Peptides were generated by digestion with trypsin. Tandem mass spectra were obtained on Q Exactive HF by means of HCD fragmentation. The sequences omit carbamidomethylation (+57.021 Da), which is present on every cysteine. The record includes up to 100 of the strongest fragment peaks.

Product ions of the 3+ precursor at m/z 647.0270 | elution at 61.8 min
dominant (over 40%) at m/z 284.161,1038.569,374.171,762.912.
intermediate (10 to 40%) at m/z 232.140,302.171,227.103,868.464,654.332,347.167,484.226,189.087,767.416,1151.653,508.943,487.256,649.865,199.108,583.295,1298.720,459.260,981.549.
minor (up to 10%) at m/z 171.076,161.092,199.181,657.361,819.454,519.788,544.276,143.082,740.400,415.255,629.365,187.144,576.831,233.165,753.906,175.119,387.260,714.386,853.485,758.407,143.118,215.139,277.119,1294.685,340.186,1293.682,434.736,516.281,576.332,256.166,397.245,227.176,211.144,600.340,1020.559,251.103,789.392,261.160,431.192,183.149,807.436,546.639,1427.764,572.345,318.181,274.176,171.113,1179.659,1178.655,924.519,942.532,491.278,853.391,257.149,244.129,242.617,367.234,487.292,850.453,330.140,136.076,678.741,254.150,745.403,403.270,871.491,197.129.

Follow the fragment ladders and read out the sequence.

The precursor's neutral mass is 1938.059 Da, given m/z 647.0270 and charge 3+.

y series, read from the C-terminus, beginning at water plus a proton (19.018):
y1 175.119: +156.101 = R
y2 232.140: +57.021 = G
y3 347.167: +115.027 = perhaps D
y4 484.226: +137.059 = H
y5 583.295: +99.069 = V
y6 654.332: +71.037 = A
y7 767.416: +113.084 = L/I
y8 868.464: +101.048 = T
y9 981.549: +113.085 = L/I
y10 1038.569: +57.020 = G
y11 1151.653: +113.084 = L/I
y12 1298.720: +147.067 = F
y13 1427.764: +129.044 = E
Between the last y ion and the whole peptide (MH+): 511.30 = a gap of unknown composition

b series, N-terminal residue first, counted from a proton (1.007):
b2 189.087: +188.080 = a mass that would fit G + M, or S + T
b3 302.171: +113.084 = L/I
b4 415.255: +113.084 = L/I

Joining the ladders at b 415.255 and y 1427.764: 97.05 = P

These singly charged ions give only part of the sequence: <gap 188.080>LLPEFLGLTLAVH<gap 115.027>GR. L stands for leucine or isoleucine, which have the same mass.

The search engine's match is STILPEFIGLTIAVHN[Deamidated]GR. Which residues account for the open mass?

- ST: calculated 188.080, observed 188.080
- N[Deamidated]: calculated 115.027, observed 115.027
Calculated mass 1938.057 Da; observed 1938.059 Da.

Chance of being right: 99%
Interpreted peaks: {"int(IG-CO)": 143.118, "a2": 161.092, "b2-H2O": 171.076, "int(IG)": 171.113, "y1": 175.119, "int(LP-CO)": 183.149, "int(TI-CO)": 187.144, "b2": 189.087, "int(TI-H2O)": 197.129, "int(PE-CO)": 199.108, "int(IL-CO)": 199.181, "int(LP)": 211.144, "int(TI)": 215.139, "int(PE)": 227.103, "int(IL)": 227.176, "y2": 232.140, "int(FI-CO)": 233.165, "y4 2+": 242.617, "int(FI)": 261.160, "a3": 274.176, "int(EF)": 277.119, "b3-H2O": 284.161, "b3": 302.171, "int(FIG)": 318.181, "y3-NH3": 330.140, "int(LPE)": 340.186, "y3": 347.167, "int(PEF)": 374.171, "a4": 387.260, "b4-H2O": 397.245, "b4": 415.255, "y8 2+": 434.736, "y4": 484.226, "int(LPEF)": 487.256, "y9 2+": 491.278, "y10 2+": 519.788, "int(PEFIG)": 544.276, "y15 3+": 546.639, "y11 2+": 576.332, "y5": 583.295, "y12 2+": 649.865, "y6": 654.332, "int(PEFIGL)": 657.361, "y13 2+": 714.386, "y14-H2O 2+": 753.906, "y14 2+": 762.912, "y7": 767.416, "y15 2+": 819.454, "y8-H2O": 850.453, "y8": 868.464, "y9": 981.549, "y10-H2O": 1020.559, "y10": 1038.569, "y11": 1151.653, "y12": 1298.720, "y13": 1427.764}